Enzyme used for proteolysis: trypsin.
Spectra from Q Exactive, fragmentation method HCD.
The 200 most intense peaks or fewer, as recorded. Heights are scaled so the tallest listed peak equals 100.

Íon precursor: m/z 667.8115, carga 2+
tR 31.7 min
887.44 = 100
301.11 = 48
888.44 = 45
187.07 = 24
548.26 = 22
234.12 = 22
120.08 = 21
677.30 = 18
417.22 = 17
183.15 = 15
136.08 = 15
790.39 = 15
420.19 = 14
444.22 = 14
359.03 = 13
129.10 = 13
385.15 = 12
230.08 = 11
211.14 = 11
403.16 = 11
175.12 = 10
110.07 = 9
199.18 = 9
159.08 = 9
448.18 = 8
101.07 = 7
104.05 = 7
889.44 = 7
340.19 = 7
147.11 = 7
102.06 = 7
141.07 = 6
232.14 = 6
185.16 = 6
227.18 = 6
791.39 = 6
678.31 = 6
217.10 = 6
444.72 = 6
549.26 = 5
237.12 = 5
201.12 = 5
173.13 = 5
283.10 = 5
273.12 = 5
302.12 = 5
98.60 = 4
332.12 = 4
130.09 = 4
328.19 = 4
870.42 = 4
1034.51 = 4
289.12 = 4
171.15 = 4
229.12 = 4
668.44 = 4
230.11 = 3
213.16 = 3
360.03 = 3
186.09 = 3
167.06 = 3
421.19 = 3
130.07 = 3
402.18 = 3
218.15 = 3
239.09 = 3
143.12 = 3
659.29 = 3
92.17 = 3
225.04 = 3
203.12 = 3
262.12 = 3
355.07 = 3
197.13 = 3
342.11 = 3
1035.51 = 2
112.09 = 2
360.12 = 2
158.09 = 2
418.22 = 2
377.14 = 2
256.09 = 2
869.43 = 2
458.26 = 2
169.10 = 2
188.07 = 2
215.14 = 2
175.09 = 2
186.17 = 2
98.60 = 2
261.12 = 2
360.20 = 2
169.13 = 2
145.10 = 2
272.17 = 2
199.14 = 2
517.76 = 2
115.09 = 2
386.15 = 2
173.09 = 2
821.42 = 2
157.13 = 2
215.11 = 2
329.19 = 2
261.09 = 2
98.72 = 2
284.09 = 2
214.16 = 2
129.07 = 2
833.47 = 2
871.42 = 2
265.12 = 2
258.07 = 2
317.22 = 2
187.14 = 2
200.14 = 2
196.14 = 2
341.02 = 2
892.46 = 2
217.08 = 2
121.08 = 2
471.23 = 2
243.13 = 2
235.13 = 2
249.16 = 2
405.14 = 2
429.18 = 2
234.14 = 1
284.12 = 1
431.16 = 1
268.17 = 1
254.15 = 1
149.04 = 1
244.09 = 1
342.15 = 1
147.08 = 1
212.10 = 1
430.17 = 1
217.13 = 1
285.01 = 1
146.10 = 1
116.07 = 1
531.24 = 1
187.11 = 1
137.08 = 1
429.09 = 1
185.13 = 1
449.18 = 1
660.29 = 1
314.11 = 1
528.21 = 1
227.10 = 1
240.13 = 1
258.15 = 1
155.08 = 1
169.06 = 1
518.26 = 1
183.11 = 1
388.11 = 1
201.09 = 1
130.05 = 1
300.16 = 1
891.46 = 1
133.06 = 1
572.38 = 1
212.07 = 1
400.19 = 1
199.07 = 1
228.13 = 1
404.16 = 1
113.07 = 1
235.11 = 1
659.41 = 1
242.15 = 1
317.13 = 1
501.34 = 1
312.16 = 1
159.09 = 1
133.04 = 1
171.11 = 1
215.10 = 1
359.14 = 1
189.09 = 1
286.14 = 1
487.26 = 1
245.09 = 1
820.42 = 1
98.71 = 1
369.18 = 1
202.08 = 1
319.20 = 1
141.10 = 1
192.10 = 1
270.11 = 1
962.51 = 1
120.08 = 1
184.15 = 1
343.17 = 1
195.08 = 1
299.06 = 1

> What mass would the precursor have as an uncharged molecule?
The calculation (m/z − 1.00728) × 2 returns 1333.608 Da.

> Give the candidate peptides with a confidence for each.
ADNFPLEMGQGR - secure, 99%

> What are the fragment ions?
| m/z | ion |
|---|---|
| 887.44 | y8 |
| 301.11 | b3 |
| 888.44 | y8 isotope |
| 187.07 | b2 |
| 548.26 | y5 |
| 234.12 | internal-NF-CO |
| 120.08 | imm(F) |
| 677.30 | y6 |
| 417.22 | y4 |
| 183.15 | internal-PL-CO |
| 790.39 | y7 |
| 420.19 | a4 |
| 444.22 | y8(2+) |
| 230.08 | internal-DN |
| 211.14 | internal-PL |
| 175.12 | y1 |
| 159.08 | a2 |
| 448.18 | b4 |
| 101.07 | imm(Q) |
| 104.05 | imm(M) |
| 889.44 | y8 2nd isotope |
| 340.19 | internal-PLE |
| 102.06 | imm(E) |
| 232.14 | y2 |
| 791.39 | y7 isotope |
| 678.31 | y6 isotope |
| 444.72 | y8(2+) isotope |
| 549.26 | y5 isotope |
| 283.10 | b3-H2O |
| 273.12 | a3 |
| 302.12 | b3 isotope |
| 870.42 | y8-NH3 |
| 1034.51 | y9 |
| 186.09 | internal-GQ |
| 421.19 | a4 isotope |
| 659.29 | precursor-NH3(2+) |
| 262.12 | internal-NF |
| 1035.51 | y9 isotope |
| 112.09 | imm(R-NH3) |
| 158.09 | y1-NH3 |
| 418.22 | y4 isotope |
| 377.14 | internal-DNF |
| 869.43 | y8-H2O |
| 188.07 | b2 isotope |
| 215.14 | internal-LE-CO |
| 360.20 | y3 |
| 517.76 | y9(2+) |
| 215.11 | y2-NH3 |
| 261.09 | internal-EM |
| 284.09 | b3-NH3 |
| 871.42 | y8-NH3 isotope |
| 121.08 | imm(F) isotope |
| 471.23 | internal-PLEM |
| 243.13 | internal-LE |
| 235.13 | internal-NF-CO isotope |
| 431.16 | b4-NH3 |
| 430.17 | b4-H2O |
| 531.24 | y5-NH3 |
| 449.18 | b4 isotope |
| 528.21 | b5-NH3 |
| 169.06 | b2-H2O |
| 518.26 | y9(2+) isotope |
| 400.19 | y4-NH3 |
| 317.13 | internal-MGQ |
| 487.26 | internal-FPLE |
| 202.08 | internal-DN-CO |
| 184.15 | internal-PL-CO isotope |
| 343.17 | y3-NH3 |